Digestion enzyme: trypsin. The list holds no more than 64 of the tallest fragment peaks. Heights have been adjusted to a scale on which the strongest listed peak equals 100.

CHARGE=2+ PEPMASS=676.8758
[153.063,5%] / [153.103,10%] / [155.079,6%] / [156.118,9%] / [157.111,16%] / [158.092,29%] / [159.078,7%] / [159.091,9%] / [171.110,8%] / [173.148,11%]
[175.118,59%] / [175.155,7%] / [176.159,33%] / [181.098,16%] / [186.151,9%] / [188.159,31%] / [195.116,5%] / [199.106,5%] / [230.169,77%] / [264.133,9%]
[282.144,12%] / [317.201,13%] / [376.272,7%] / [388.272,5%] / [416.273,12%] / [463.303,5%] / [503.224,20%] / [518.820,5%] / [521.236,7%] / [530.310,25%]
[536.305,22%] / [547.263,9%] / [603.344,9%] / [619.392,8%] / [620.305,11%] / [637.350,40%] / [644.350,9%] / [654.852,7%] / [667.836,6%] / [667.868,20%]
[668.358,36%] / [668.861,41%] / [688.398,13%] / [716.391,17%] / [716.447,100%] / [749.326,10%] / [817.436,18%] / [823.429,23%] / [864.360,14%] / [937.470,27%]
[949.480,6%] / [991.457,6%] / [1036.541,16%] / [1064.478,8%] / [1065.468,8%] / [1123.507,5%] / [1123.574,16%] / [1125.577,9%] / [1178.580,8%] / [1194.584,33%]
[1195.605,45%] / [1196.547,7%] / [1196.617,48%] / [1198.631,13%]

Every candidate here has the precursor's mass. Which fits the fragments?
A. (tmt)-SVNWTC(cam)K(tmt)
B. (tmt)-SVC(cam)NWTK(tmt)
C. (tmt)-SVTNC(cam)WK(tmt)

A, i.e. (tmt)-SVNWTC(cam)K(tmt).

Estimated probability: 99%
Marked peaks:
ion	m/z
y1	376.27
y2	536.31
y3	637.35
y4	823.43
y5	937.47
y6	1036.54
b1	317.20
b2	416.27
b3	530.31
b4	716.39
b5	817.44
a2	388.27
a4	688.40
prec-H2O(2+)	667.87
prec-NH3(2+)	668.36
immonium W	159.09
tag ion	230.17
prec-NH3(2+)+i	668.86